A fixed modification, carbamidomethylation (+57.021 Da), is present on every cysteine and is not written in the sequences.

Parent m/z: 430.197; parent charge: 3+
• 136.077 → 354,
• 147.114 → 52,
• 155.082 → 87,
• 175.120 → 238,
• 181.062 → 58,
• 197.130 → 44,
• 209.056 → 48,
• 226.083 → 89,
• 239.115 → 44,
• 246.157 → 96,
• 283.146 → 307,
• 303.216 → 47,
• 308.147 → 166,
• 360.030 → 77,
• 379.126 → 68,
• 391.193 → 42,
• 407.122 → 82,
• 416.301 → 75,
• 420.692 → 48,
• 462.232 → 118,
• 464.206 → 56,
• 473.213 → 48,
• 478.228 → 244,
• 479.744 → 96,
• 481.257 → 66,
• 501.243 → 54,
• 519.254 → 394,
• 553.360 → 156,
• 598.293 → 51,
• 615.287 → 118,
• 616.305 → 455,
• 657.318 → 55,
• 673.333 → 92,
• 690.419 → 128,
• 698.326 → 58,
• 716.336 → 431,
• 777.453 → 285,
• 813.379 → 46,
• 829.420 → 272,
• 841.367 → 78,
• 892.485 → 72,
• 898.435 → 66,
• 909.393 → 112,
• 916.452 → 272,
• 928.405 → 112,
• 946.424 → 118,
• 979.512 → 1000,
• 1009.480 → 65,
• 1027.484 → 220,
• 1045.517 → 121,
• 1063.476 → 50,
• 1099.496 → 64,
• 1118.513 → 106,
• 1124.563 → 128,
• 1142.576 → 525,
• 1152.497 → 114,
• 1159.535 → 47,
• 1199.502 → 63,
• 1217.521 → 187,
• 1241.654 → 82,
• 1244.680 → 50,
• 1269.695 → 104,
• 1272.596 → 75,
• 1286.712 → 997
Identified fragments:
- y1, 175.120
- y3, 391.193
- y4, 478.228
- y5, 615.287
- y5^2, 308.147
- y6, 716.336
- y7, 829.420
- y8, 916.452
- y10, 1159.535
- y6-18, 698.326
- y8-18, 898.435
- y9-18, 1027.484
- b2-18, 226.083
Likeliest peptide: ENESLTHSTDR 99%
Formula: C50H81N17O23 | Explained intensity: 22% | Organism: Homo sapiens | Residues the ladder does not order: N2-E3, T9-D10

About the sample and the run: Sample source (organism): Homo sapiens. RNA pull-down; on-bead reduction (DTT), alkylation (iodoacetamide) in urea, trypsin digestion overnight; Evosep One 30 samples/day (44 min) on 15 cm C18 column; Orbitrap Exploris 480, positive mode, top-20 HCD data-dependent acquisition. The peptides result from digestion with trypsin. Instrument for these spectra: Orbitrap Exploris 480. Where isotope peaks gave a fragment's charge, it was converted to its singly charged m/z.